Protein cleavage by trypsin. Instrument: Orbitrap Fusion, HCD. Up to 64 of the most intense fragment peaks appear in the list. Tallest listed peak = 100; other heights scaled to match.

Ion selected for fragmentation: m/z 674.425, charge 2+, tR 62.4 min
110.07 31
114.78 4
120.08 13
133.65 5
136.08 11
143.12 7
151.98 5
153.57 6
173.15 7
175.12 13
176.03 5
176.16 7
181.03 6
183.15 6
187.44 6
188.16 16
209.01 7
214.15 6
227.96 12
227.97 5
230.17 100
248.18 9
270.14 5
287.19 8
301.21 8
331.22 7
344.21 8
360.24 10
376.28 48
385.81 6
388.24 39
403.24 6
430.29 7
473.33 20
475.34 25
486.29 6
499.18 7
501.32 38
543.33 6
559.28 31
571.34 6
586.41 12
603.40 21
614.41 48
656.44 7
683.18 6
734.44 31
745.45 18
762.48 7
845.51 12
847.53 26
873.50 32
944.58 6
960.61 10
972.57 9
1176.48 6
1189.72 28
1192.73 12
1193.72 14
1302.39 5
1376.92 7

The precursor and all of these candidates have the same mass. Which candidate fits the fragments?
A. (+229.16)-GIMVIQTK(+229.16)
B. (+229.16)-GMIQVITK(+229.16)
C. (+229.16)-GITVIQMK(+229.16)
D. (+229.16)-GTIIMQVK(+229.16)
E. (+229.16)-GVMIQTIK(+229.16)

Option D. b and y ions matched in the spectrum: 3 for A, 3 for B, 5 for C, 13 for D and 3 for E.

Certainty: high
Annotated peaks: {"230.17": "cleaved tag", "614.41": "b4", "376.28": "y1", "388.24": "b2", "501.32": "b3", "873.50": "b6", "734.44": "y4", "847.53": "y5", "475.34": "y2", "603.40": "y3", "473.33": "a3", "745.45": "b5", "845.51": "a6", "586.41": "a4", "960.61": "y6", "360.24": "a2", "972.57": "b7", "287.19": "b1", "944.58": "a7"}